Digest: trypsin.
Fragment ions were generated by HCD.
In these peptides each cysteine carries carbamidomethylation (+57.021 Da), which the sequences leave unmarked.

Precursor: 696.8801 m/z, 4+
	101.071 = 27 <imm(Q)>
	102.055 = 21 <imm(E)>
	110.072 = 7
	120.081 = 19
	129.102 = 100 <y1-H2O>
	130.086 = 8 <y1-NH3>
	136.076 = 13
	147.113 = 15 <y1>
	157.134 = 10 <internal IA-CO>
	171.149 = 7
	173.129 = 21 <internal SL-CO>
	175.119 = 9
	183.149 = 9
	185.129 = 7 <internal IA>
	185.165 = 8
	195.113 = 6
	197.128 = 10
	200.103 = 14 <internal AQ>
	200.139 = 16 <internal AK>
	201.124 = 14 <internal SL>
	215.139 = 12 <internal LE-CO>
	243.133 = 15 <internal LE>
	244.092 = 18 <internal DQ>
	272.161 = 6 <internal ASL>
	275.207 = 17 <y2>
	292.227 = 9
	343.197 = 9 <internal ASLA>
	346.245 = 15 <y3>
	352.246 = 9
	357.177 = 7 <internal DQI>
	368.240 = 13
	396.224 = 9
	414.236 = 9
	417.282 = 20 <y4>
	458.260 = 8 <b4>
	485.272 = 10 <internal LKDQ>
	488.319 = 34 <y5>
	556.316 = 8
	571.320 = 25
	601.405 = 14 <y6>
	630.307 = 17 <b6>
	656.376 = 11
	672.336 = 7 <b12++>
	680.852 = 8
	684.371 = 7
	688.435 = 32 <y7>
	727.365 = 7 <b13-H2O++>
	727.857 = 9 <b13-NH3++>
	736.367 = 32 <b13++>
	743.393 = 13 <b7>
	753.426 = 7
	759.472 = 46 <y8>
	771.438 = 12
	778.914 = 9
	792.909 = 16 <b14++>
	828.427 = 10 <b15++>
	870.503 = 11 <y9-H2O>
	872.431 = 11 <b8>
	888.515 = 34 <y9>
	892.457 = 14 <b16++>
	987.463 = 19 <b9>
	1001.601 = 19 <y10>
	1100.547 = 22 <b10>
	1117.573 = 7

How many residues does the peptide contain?
Length: 26 residues.

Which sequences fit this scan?
KSLEGDLEDLKDQIAQLEASLAAAKK
Conf.: almost certain

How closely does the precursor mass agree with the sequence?
Expected m/z 696.8802; deviation -0.1 ppm.

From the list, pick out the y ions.
y1, y2, y3, y4, y5, y6, y7, y8, y9 and y10.

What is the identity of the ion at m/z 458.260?
The signal at m/z 458.260 corresponds to b4, namely the first 4 residues (KSLE), charge 1+.